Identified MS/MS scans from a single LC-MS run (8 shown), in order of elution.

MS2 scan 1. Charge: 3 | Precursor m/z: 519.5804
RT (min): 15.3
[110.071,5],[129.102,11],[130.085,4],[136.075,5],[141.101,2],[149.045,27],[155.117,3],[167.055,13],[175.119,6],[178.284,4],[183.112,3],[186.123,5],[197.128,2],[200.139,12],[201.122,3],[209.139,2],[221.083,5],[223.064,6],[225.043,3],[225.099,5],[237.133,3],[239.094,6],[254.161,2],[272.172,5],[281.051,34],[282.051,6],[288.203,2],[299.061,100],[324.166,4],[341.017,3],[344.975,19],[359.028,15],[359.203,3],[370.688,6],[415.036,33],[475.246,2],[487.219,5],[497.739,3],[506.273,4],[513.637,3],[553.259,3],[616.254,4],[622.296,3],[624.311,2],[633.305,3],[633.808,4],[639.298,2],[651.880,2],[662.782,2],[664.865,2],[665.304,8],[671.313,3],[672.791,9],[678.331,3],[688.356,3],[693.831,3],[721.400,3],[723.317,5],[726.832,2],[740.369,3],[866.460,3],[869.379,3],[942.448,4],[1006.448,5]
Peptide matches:
1. NISHVHTM(+15.99)DFSPR [fairly high, 90%]
Fragment assignments:
[110.071,5] <immonium H>,[129.102,11] <none>,[130.085,4] <none>,[136.075,5] <none>,[141.101,2] <none>,[149.045,27] <none>,[155.117,3] <none>,[167.055,13] <none>,[175.119,6] <y1>,[178.284,4] <none>,[183.112,3] <none>,[186.123,5] <none>,[197.128,2] <none>,[200.139,12] <a2>,[201.122,3] <none>,[209.139,2] <none>,[221.083,5] <none>,[223.064,6] <none>,[225.043,3] <none>,[225.099,5] <none>,[237.133,3] <none>,[239.094,6] <none>,[254.161,2] <y2-H2O>,[272.172,5] <y2>,[281.051,34] <none>,[282.051,6] <none>,[288.203,2] <none>,[299.061,100] <none>,[324.166,4] <none>,[341.017,3] <none>,[344.975,19] <none>,[359.028,15] <none>,[359.203,3] <y3>,[370.688,6] <none>,[415.036,33] <none>,[475.246,2] <none>,[487.219,5] <none>,[497.739,3] <none>,[506.273,4] <y4>,[513.637,3] <none>,[553.259,3] <y9++>,[616.254,4] <none>,[622.296,3] <none>,[624.311,2] <none>,[633.305,3] <y11-CH4SO++>,[633.808,4] <y11-CH4SO++ isotope>,[639.298,2] <none>,[651.880,2] <none>,[662.782,2] <none>,[664.865,2] <none>,[665.304,8] <y11++>,[671.313,3] <none>,[672.791,9] <none>,[678.331,3] <none>,[688.356,3] <b6>,[693.831,3] <none>,[721.400,3] <none>,[723.317,5] <none>,[726.832,2] <none>,[740.369,3] <none>,[866.460,3] <none>,[869.379,3] <y7>,[942.448,4] <y8-CH4SO>,[1006.448,5] <y8>

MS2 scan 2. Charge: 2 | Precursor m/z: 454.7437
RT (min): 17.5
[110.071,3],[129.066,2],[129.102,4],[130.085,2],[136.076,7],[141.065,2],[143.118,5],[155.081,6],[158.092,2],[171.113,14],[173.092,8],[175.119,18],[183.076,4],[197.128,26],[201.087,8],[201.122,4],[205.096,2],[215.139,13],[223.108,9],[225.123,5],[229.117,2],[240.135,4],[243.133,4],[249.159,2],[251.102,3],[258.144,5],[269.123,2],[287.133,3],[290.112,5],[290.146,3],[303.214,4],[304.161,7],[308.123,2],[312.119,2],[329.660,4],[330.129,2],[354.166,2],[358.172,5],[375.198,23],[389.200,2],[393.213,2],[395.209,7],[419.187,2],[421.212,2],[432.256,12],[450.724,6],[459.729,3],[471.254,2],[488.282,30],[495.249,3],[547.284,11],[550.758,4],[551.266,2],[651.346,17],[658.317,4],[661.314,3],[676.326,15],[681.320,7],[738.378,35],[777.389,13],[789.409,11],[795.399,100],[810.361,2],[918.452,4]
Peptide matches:
1. IGSYLAER [high, 99%]
Fragment assignments:
[110.071,3] <none>,[129.066,2] <none>,[129.102,4] <none>,[130.085,2] <none>,[136.076,7] <immonium Y>,[141.065,2] <none>,[143.118,5] <a2>,[155.081,6] <none>,[158.092,2] <y1-NH3>,[171.113,14] <b2>,[173.092,8] <internal AE-CO>,[175.119,18] <y1>,[183.076,4] <internal AE-H2O>,[197.128,26] <none>,[201.087,8] <internal AE>,[201.122,4] <none>,[205.096,2] <none>,[215.139,13] <none>,[223.108,9] <internal SY-CO>,[225.123,5] <none>,[229.117,2] <none>,[240.135,4] <b3-H2O>,[243.133,4] <none>,[249.159,2] <none>,[251.102,3] <internal SY>,[258.144,5] <b3>,[269.123,2] <none>,[287.133,3] <y2-NH3>,[290.112,5] <internal GSY-H2O>,[290.146,3] <none>,[303.214,4] <none>,[304.161,7] <y2>,[308.123,2] <internal GSY>,[312.119,2] <none>,[329.660,4] <none>,[330.129,2] <none>,[354.166,2] <none>,[358.172,5] <y3-NH3>,[375.198,23] <y3>,[389.200,2] <y7-H2O++>,[393.213,2] <a4>,[395.209,7] <none>,[419.187,2] <none>,[421.212,2] <b4>,[432.256,12] <none>,[450.724,6] <none>,[459.729,3] <none>,[471.254,2] <y4-NH3>,[488.282,30] <y4>,[495.249,3] <none>,[547.284,11] <none>,[550.758,4] <none>,[551.266,2] <none>,[651.346,17] <y5>,[658.317,4] <none>,[661.314,3] <none>,[676.326,15] <none>,[681.320,7] <none>,[738.378,35] <y6>,[777.389,13] <y7-H2O>,[789.409,11] <none>,[795.399,100] <y7>,[810.361,2] <none>,[918.452,4] <none>

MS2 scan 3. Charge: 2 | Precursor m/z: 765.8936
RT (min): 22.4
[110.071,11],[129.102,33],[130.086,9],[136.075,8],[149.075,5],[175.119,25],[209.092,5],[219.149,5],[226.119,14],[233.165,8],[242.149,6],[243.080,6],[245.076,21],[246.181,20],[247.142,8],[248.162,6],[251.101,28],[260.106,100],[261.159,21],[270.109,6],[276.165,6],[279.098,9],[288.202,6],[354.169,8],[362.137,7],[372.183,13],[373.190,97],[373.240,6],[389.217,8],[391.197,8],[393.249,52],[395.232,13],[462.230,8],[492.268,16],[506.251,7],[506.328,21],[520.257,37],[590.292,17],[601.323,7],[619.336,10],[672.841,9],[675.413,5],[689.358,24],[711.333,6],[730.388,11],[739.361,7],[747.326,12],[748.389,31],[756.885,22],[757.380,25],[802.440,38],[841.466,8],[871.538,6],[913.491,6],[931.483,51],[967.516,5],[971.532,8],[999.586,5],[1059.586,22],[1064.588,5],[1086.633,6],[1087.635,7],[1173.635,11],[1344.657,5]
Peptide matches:
1. EDLNKELVQASER [high, 99%]
Fragment assignments:
[110.071,11] <none>,[129.102,33] <none>,[130.086,9] <none>,[136.075,8] <none>,[149.075,5] <none>,[175.119,25] <y1>,[209.092,5] <none>,[219.149,5] <none>,[226.119,14] <none>,[233.165,8] <none>,[242.149,6] <none>,[243.080,6] <none>,[245.076,21] <b2>,[246.181,20] <none>,[247.142,8] <none>,[248.162,6] <none>,[251.101,28] <none>,[260.106,100] <none>,[261.159,21] <none>,[270.109,6] <none>,[276.165,6] <none>,[279.098,9] <none>,[288.202,6] <none>,[354.169,8] <none>,[362.137,7] <none>,[372.183,13] <none>,[373.190,97] <y3-H2O>,[373.240,6] <none>,[389.217,8] <none>,[391.197,8] <y3>,[393.249,52] <none>,[395.232,13] <none>,[462.230,8] <y4>,[492.268,16] <none>,[506.251,7] <none>,[506.328,21] <none>,[520.257,37] <none>,[590.292,17] <y5>,[601.323,7] <none>,[619.336,10] <none>,[672.841,9] <none>,[675.413,5] <none>,[689.358,24] <y6>,[711.333,6] <b6-H2O>,[730.388,11] <none>,[739.361,7] <none>,[747.326,12] <none>,[748.389,31] <none>,[756.885,22] <p-H2O++>,[757.380,25] <p-NH3++>,[802.440,38] <y7>,[841.466,8] <none>,[871.538,6] <none>,[913.491,6] <none>,[931.483,51] <y8>,[967.516,5] <none>,[971.532,8] <none>,[999.586,5] <none>,[1059.586,22] <y9>,[1064.588,5] <none>,[1086.633,6] <none>,[1087.635,7] <none>,[1173.635,11] <y10>,[1344.657,5] <none>

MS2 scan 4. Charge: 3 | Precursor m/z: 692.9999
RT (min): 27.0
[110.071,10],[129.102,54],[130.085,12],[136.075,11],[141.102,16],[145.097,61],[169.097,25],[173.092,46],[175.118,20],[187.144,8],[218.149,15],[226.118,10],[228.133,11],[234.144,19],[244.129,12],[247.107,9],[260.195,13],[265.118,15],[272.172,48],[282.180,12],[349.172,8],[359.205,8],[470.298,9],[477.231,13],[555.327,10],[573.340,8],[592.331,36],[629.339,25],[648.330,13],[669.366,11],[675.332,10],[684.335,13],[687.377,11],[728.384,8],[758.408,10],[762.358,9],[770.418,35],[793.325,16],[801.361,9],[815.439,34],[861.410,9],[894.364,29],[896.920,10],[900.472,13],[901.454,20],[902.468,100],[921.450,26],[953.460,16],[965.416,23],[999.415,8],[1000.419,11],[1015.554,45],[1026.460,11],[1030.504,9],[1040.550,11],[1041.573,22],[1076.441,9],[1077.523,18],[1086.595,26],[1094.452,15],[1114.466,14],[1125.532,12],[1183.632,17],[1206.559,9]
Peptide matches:
1. TALDKIEEM(+15.99)EMTNSHLAK [fairly high, 90%]
Fragment assignments:
[110.071,10] <immonium H>,[129.102,54] <y1-H2O>,[130.085,12] <y1-NH3>,[136.075,11] <none>,[141.102,16] <none>,[145.097,61] <a2>,[169.097,25] <none>,[173.092,46] <b2>,[175.118,20] <none>,[187.144,8] <none>,[218.149,15] <y2>,[226.118,10] <none>,[228.133,11] <none>,[234.144,19] <none>,[244.129,12] <none>,[247.107,9] <none>,[260.195,13] <none>,[265.118,15] <none>,[272.172,48] <none>,[282.180,12] <none>,[349.172,8] <none>,[359.205,8] <none>,[470.298,9] <internal LDKI>,[477.231,13] <none>,[555.327,10] <y5>,[573.340,8] <none>,[592.331,36] <none>,[629.339,25] <none>,[648.330,13] <none>,[669.366,11] <y6>,[675.332,10] <none>,[684.335,13] <none>,[687.377,11] <none>,[728.384,8] <none>,[758.408,10] <none>,[762.358,9] <none>,[770.418,35] <y7>,[793.325,16] <none>,[801.361,9] <none>,[815.439,34] <none>,[861.410,9] <none>,[894.364,29] <none>,[896.920,10] <none>,[900.472,13] <b8>,[901.454,20] <y8>,[902.468,100] <none>,[921.450,26] <none>,[953.460,16] <none>,[965.416,23] <none>,[999.415,8] <none>,[1000.419,11] <none>,[1015.554,45] <none>,[1026.460,11] <none>,[1030.504,9] <y9>,[1040.550,11] <none>,[1041.573,22] <none>,[1076.441,9] <none>,[1077.523,18] <none>,[1086.595,26] <none>,[1094.452,15] <none>,[1114.466,14] <none>,[1125.532,12] <none>,[1183.632,17] <none>,[1206.559,9] <none>

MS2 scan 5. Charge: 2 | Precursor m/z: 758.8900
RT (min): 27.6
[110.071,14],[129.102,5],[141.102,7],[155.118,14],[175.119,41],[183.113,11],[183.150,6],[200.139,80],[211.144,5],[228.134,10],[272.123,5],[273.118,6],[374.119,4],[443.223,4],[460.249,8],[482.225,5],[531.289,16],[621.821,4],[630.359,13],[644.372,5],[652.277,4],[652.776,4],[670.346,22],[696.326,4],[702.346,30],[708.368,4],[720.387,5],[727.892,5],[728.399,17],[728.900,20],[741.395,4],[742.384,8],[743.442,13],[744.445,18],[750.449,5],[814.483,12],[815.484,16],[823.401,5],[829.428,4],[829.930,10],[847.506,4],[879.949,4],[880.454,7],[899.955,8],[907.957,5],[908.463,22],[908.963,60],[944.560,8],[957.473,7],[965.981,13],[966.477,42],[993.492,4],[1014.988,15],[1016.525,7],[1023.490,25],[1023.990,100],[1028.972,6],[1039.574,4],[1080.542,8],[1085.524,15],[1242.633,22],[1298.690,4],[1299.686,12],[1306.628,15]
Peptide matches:
1. IPPESAVDTM(+15.99)LTAR [fairly high, 90%]
Fragment assignments:
[110.071,14] <none>,[129.102,5] <none>,[141.102,7] <none>,[155.118,14] <none>,[175.119,41] <y1>,[183.113,11] <none>,[183.150,6] <a2>,[200.139,80] <none>,[211.144,5] <b2>,[228.134,10] <none>,[272.123,5] <none>,[273.118,6] <none>,[374.119,4] <none>,[443.223,4] <none>,[460.249,8] <none>,[482.225,5] <none>,[531.289,16] <none>,[621.821,4] <none>,[630.359,13] <none>,[644.372,5] <y6-CH4SO>,[652.277,4] <none>,[652.776,4] <none>,[670.346,22] <y13-CH4SO++>,[696.326,4] <none>,[702.346,30] <y13++>,[708.368,4] <y6>,[720.387,5] <none>,[727.892,5] <none>,[728.399,17] <none>,[728.900,20] <none>,[741.395,4] <none>,[742.384,8] <none>,[743.442,13] <none>,[744.445,18] <none>,[750.449,5] <none>,[814.483,12] <none>,[815.484,16] <none>,[823.401,5] <y7>,[829.428,4] <none>,[829.930,10] <none>,[847.506,4] <none>,[879.949,4] <none>,[880.454,7] <none>,[899.955,8] <none>,[907.957,5] <none>,[908.463,22] <none>,[908.963,60] <none>,[944.560,8] <none>,[957.473,7] <none>,[965.981,13] <none>,[966.477,42] <none>,[993.492,4] <y9>,[1014.988,15] <none>,[1016.525,7] <none>,[1023.490,25] <none>,[1023.990,100] <none>,[1028.972,6] <none>,[1039.574,4] <none>,[1080.542,8] <y10>,[1085.524,15] <none>,[1242.633,22] <y12-CH4SO>,[1298.690,4] <none>,[1299.686,12] <none>,[1306.628,15] <y12>
Another precursor seems to contribute: NIDDGTSDRPYSHALVAGIDR [z=3] - b2 (228.13), y4 (460.25), y5 (531.29), y6 (630.36), y7 (743.44), y8 (814.48), y12 (1298.69)

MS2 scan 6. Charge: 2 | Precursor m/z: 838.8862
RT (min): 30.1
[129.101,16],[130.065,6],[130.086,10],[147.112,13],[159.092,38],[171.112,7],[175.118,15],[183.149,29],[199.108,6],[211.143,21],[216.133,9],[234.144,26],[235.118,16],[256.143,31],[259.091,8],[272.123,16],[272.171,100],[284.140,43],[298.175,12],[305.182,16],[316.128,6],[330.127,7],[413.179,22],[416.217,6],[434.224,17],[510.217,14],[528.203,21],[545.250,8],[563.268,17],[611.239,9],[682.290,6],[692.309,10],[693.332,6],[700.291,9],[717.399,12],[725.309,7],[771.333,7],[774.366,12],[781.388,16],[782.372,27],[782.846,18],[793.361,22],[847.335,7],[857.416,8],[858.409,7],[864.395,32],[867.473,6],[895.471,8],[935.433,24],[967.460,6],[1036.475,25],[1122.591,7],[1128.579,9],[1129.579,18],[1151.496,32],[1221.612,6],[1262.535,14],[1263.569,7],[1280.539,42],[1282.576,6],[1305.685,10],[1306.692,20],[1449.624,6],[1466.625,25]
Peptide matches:
1. LPWEDTAATEEEASK [high, 99%]
Fragment assignments:
[129.101,16] <y1-H2O>,[130.065,6] <none>,[130.086,10] <y1-NH3>,[147.112,13] <y1>,[159.092,38] <immonium W>,[171.112,7] <none>,[175.118,15] <none>,[183.149,29] <a2>,[199.108,6] <none>,[211.143,21] <b2>,[216.133,9] <y2-H2O>,[234.144,26] <y2>,[235.118,16] <none>,[256.143,31] <internal PW-CO>,[259.091,8] <internal EE>,[272.123,16] <none>,[272.171,100] <none>,[284.140,43] <internal PW>,[298.175,12] <none>,[305.182,16] <y3>,[316.128,6] <internal WE>,[330.127,7] <internal EEA>,[413.179,22] <internal PWE>,[416.217,6] <y4-H2O>,[434.224,17] <y4>,[510.217,14] <none>,[528.203,21] <none>,[545.250,8] <y5-H2O>,[563.268,17] <y5>,[611.239,9] <none>,[682.290,6] <none>,[692.309,10] <y6>,[693.332,6] <none>,[700.291,9] <internal PWEDTA>,[717.399,12] <none>,[725.309,7] <y13-NH3++>,[771.333,7] <none>,[774.366,12] <none>,[781.388,16] <none>,[782.372,27] <none>,[782.846,18] <none>,[793.361,22] <y7>,[847.335,7] <none>,[857.416,8] <none>,[858.409,7] <none>,[864.395,32] <y8>,[867.473,6] <none>,[895.471,8] <none>,[935.433,24] <y9>,[967.460,6] <b9-H2O>,[1036.475,25] <y10>,[1122.591,7] <none>,[1128.579,9] <none>,[1129.579,18] <none>,[1151.496,32] <y11>,[1221.612,6] <none>,[1262.535,14] <y12-H2O>,[1263.569,7] <none>,[1280.539,42] <y12>,[1282.576,6] <none>,[1305.685,10] <none>,[1306.692,20] <none>,[1449.624,6] <none>,[1466.625,25] <y13>

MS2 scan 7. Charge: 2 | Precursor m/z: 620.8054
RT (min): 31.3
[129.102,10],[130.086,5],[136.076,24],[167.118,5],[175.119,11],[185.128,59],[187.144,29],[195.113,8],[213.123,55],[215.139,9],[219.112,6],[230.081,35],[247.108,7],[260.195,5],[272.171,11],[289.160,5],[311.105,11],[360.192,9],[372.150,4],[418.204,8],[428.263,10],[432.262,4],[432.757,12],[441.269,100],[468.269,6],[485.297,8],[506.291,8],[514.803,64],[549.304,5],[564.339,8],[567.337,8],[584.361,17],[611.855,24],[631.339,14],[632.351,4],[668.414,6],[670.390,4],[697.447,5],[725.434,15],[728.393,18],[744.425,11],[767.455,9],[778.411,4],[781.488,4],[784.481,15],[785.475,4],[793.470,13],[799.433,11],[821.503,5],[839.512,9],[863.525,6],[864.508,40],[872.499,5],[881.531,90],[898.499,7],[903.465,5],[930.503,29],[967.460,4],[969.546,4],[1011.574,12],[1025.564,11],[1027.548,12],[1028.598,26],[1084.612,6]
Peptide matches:
1. YM(+15.99)WINQELK [fairly high, 90%]
Fragment assignments:
[129.102,10] <y1-H2O>,[130.086,5] <y1-NH3>,[136.076,24] <immonium Y>,[167.118,5] <none>,[175.119,11] <none>,[185.128,59] <none>,[187.144,29] <none>,[195.113,8] <none>,[213.123,55] <none>,[215.139,9] <none>,[219.112,6] <none>,[230.081,35] <none>,[247.108,7] <b2-CH4SO>,[260.195,5] <y2>,[272.171,11] <none>,[289.160,5] <none>,[311.105,11] <b2>,[360.192,9] <none>,[372.150,4] <none>,[418.204,8] <none>,[428.263,10] <none>,[432.262,4] <none>,[432.757,12] <none>,[441.269,100] <none>,[468.269,6] <none>,[485.297,8] <none>,[506.291,8] <none>,[514.803,64] <none>,[549.304,5] <none>,[564.339,8] <none>,[567.337,8] <none>,[584.361,17] <none>,[611.855,24] <none>,[631.339,14] <y5>,[632.351,4] <none>,[668.414,6] <none>,[670.390,4] <none>,[697.447,5] <none>,[725.434,15] <none>,[728.393,18] <none>,[744.425,11] <y6>,[767.455,9] <none>,[778.411,4] <none>,[781.488,4] <none>,[784.481,15] <none>,[785.475,4] <none>,[793.470,13] <none>,[799.433,11] <none>,[821.503,5] <none>,[839.512,9] <none>,[863.525,6] <none>,[864.508,40] <none>,[872.499,5] <none>,[881.531,90] <none>,[898.499,7] <none>,[903.465,5] <none>,[930.503,29] <y7>,[967.460,4] <none>,[969.546,4] <none>,[1011.574,12] <none>,[1025.564,11] <none>,[1027.548,12] <none>,[1028.598,26] <none>,[1084.612,6] <none>

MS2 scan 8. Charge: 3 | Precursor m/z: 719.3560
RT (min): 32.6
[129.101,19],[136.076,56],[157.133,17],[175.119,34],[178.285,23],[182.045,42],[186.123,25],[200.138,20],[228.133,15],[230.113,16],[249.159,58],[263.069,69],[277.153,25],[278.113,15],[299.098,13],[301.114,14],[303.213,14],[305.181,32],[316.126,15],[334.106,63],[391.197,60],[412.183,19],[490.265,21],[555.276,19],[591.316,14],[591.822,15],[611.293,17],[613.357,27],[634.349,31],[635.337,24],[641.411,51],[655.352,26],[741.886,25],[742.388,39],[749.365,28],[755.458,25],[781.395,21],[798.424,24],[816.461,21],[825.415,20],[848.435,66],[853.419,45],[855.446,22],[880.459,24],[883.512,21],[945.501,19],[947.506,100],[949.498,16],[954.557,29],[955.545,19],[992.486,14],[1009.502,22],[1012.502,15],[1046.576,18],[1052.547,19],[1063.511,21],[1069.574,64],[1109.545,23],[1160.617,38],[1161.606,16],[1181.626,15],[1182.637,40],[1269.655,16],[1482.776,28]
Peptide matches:
1. DM(+15.99)ALNIGNEIDAQNPQIKR [fairly high, 90%]
Fragment assignments:
[129.101,19] <none>,[136.076,56] <none>,[157.133,17] <none>,[175.119,34] <y1>,[178.285,23] <none>,[182.045,42] <none>,[186.123,25] <none>,[200.138,20] <y3-NH3++>,[228.133,15] <none>,[230.113,16] <none>,[249.159,58] <none>,[263.069,69] <b2>,[277.153,25] <none>,[278.113,15] <none>,[299.098,13] <none>,[301.114,14] <internal GNE>,[303.213,14] <y2>,[305.181,32] <none>,[316.126,15] <none>,[334.106,63] <b3>,[391.197,60] <none>,[412.183,19] <none>,[490.265,21] <none>,[555.276,19] <none>,[591.316,14] <none>,[591.822,15] <y10++>,[611.293,17] <none>,[613.357,27] <none>,[634.349,31] <none>,[635.337,24] <none>,[641.411,51] <y5>,[655.352,26] <none>,[741.886,25] <y13++>,[742.388,39] <y13++ isotope>,[749.365,28] <none>,[755.458,25] <y6>,[781.395,21] <none>,[798.424,24] <y14++>,[816.461,21] <none>,[825.415,20] <none>,[848.435,66] <none>,[853.419,45] <none>,[855.446,22] <y15++>,[880.459,24] <none>,[883.512,21] <y7>,[945.501,19] <none>,[947.506,100] <y17++>,[949.498,16] <none>,[954.557,29] <y8>,[955.545,19] <none>,[992.486,14] <none>,[1009.502,22] <none>,[1012.502,15] <y18-NH3++>,[1046.576,18] <none>,[1052.547,19] <y9-NH3>,[1063.511,21] <none>,[1069.574,64] <y9>,[1109.545,23] <none>,[1160.617,38] <none>,[1161.606,16] <none>,[1181.626,15] <none>,[1182.637,40] <y10>,[1269.655,16] <none>,[1482.776,28] <y13>
Another precursor seems to contribute: GGRPNEIEPPPPEMPPWQK [z=3] - b6 (611.29), y5 (655.35), b8 (853.42), y9 (1109.55)

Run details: Digested with trypsin. Instrument and fragmentation method: Orbitrap Fusion Lumos, HCD.